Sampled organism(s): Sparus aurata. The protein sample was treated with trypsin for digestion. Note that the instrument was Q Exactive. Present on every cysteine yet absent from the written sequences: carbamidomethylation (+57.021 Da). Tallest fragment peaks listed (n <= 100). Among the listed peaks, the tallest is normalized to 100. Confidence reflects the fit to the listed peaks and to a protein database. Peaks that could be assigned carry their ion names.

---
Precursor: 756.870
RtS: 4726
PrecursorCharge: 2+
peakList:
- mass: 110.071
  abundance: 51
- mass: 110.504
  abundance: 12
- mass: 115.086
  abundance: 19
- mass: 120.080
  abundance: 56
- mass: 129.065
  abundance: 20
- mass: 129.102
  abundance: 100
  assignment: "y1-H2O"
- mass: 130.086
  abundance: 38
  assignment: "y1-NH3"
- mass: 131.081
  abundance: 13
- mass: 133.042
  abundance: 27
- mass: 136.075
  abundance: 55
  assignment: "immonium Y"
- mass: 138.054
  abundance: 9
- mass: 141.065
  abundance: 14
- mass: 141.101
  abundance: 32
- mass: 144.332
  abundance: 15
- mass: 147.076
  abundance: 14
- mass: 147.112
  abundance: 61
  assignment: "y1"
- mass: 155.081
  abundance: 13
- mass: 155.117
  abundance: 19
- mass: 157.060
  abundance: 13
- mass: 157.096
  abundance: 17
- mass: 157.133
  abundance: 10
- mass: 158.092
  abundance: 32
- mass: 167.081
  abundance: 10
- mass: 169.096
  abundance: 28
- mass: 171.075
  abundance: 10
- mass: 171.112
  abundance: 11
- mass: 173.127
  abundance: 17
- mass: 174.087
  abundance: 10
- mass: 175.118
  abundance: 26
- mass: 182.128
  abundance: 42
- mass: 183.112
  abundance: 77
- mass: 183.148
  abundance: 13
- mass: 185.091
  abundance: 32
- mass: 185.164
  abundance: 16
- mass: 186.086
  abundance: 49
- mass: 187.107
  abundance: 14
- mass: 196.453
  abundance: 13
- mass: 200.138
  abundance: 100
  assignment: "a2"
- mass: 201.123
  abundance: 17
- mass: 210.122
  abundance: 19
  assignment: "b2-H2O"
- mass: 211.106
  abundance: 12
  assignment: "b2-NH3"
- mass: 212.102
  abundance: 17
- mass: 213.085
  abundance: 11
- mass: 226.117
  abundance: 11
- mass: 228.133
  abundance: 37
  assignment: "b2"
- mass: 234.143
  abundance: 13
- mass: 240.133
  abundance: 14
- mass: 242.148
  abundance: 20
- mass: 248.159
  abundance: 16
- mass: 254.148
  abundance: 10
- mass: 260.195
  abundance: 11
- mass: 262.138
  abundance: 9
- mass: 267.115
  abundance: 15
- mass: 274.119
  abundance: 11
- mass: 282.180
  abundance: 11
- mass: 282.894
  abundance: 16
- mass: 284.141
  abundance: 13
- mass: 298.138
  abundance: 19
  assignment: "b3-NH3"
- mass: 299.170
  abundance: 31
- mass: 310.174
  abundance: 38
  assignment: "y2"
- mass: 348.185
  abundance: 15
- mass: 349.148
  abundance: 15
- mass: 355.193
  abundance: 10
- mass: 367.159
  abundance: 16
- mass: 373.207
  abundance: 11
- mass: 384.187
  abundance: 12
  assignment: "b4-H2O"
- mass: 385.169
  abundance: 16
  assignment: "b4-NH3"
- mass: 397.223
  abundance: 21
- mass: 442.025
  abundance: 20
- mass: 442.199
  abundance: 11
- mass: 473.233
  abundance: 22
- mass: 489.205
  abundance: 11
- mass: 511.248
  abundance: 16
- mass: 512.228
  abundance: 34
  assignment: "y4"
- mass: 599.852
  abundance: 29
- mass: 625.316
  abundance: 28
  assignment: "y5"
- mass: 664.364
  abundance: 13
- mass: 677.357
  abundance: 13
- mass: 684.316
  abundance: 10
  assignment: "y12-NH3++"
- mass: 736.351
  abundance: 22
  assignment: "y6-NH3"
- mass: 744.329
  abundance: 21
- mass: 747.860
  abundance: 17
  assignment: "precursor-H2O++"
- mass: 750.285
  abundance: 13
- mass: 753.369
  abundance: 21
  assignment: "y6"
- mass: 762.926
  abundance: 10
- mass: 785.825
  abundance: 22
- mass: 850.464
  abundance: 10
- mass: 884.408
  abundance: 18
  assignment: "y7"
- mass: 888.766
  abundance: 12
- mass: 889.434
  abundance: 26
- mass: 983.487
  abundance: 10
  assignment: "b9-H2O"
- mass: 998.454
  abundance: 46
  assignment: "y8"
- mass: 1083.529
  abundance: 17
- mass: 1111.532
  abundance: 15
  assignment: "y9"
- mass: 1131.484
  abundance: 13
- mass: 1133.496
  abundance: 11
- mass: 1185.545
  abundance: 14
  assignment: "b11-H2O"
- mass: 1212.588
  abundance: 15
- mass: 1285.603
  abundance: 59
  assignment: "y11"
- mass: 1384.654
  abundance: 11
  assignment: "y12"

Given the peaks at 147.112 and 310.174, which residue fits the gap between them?
With a residue mass of 163.063, tyrosine (Y) matches the gap of 163.062.

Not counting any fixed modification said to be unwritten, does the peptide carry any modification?
The answer is no.

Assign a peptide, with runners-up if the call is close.
  QVSSLNMQLSDYK (99%)

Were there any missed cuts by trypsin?
Missed cleavages: none.

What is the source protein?
Myosin, heavy chain 11b, smooth muscle (LOC115575914, A0A671X4D1), residues 1362 to 1374; number of other genes with the same peptide: 1.

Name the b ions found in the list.
b2.

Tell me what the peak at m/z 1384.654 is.
That's y12 at m/z 1384.654, in other words the last 12 residues (VSSLNMQLSDYK), charge 1+.